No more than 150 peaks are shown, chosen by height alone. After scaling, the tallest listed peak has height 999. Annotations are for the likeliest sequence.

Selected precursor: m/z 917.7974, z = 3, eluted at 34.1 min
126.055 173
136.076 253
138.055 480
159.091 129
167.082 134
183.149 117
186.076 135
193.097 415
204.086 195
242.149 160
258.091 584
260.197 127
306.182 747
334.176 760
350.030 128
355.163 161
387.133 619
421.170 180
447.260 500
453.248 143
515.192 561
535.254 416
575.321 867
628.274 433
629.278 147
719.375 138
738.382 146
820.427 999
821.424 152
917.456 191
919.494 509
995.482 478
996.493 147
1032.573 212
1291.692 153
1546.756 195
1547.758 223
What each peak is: y2 +IK = 260.197 | y4 +C(cam)D = 535.254 | y6 +AL = 719.375 | y7 +T = 820.427 | y8 +V = 919.494 | y9 +L = 1032.573 | y13 = 1546.756 | b2 +(cam)-YL = 334.176 | b3 +L = 447.260 | b4 +Q = 575.321 | b5 +Y = 738.382 | b7 +QE = 995.482 | a1 = 193.097 | a2 = 306.182 | internal-LQ = 242.149 | internal-PC(cam) = 258.091 | internal-QEP = 355.163 | internal-PC(cam)E = 387.133 | internal-YQE = 421.170 | internal-PC(cam)EQ = 515.192 | internal-PC(cam)EQL = 628.274 | imm Y = 136.076 | internal-PC(cam)EQL 13C = 629.278 | y7 13C = 821.424 | b7 13C = 996.493 | y13 13C = 1547.758
Top candidate: (cam)-YLLQYQEPIPC(cam)EQLVTALC(cam)DIK - 0.75; anything else - 0.25
Neutral mass: 2750.370 Da

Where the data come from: Sample origin: Homo sapiens. The sample: material: sputum. The digest was prepared with trypsin. The data come from Q Exactive HF.